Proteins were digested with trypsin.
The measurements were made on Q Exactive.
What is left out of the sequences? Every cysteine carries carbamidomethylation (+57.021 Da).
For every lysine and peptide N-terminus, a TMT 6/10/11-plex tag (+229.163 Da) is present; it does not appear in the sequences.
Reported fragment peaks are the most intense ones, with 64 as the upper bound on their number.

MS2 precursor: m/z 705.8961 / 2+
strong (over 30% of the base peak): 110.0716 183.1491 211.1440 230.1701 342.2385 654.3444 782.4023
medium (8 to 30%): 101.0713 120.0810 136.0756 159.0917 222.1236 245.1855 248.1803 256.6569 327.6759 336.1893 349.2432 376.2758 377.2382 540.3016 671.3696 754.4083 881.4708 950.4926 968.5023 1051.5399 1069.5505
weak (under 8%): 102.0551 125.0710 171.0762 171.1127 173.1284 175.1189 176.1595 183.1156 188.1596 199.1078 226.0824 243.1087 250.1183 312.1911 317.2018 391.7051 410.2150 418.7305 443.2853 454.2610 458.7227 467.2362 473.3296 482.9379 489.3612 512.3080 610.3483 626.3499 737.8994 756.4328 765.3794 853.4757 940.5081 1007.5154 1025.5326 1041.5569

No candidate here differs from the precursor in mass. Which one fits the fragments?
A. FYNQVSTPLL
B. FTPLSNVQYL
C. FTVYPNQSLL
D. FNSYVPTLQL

Best fit: A

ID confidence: 99%
Fragment matches:
mz,ion
101.0713,imm Q
120.0810,imm F
136.0756,imm Y
171.1127,int TP-CO
183.1491,int PL-CO
199.1078,int TP
211.1440,int PL
230.1701,intact tag
243.1087,int NQ
245.1855,y2
312.1911,int TPL
342.2385,y3
349.2432,a1
377.2382,b1
443.2853,y4
512.3080,a2
540.3016,b2
626.3499,a3
654.3444,b3
754.4083,a4
765.3794,b4-NH3
782.4023,b4
853.4757,y8-H2O
881.4708,b5
940.5081,a6
950.4926,b6-H2O
968.5023,b6
1041.5569,a7
1051.5399,b7-H2O
1069.5505,b7